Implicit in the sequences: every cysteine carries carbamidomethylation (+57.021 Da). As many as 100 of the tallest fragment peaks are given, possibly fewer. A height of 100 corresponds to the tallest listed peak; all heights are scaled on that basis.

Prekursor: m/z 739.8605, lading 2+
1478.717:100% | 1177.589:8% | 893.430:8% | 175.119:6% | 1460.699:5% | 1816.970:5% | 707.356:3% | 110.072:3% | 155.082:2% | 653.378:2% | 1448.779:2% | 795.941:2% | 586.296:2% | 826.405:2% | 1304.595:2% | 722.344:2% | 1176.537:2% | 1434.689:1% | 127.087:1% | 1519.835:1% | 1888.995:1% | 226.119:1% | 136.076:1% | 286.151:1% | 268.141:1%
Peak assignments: 175.119 (y1 +R); 893.430 (y7); 1177.589 (y9 +QR); 586.296 (b5); 1176.537 (b10); 1304.595 (b11 +Q); 286.151 (y2-NH3); 155.082 (b2-H2O); 1478.717 (precursor); 136.076 (immonium Y)
Sequence: ATEQRPSWGYQR
Probability correct: 0.90
PTMs: none | Calculated monoisotopic mass: 1477.7062 Da | Mass error: +0.2 ppm | Bond coverage: 4 of 11 | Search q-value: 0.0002 | Taxon: Streptomyces rimosus | Observed mass: 1477.706 Da | Order not fixed by the main ion series: A1-E3, Q4-R5, P6-Y10

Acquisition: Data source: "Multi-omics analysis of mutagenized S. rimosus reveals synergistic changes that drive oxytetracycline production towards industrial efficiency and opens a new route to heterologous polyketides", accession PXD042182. Species: Streptomyces rimosus subsp. rimosus. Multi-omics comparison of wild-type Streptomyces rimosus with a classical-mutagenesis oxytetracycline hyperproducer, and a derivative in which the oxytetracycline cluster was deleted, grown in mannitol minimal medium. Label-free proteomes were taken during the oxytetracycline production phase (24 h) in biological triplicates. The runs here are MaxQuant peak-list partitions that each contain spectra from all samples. Glass-bead lysis in ammonium bicarbonate, trifluoroethanol, DTT/iodoacetamide, trypsin digestion, SepPak cleanup; nanoLC C18 67 min gradient on Q Exactive Plus, data-dependent top 10 HCD; MaxQuant label-free quantification. Experimental condition: material: cells. The peptides result from digestion with trypsin. These are deconvoluted peaks, so an ion of higher charge, the precursor included, can appear at its 1+ m/z.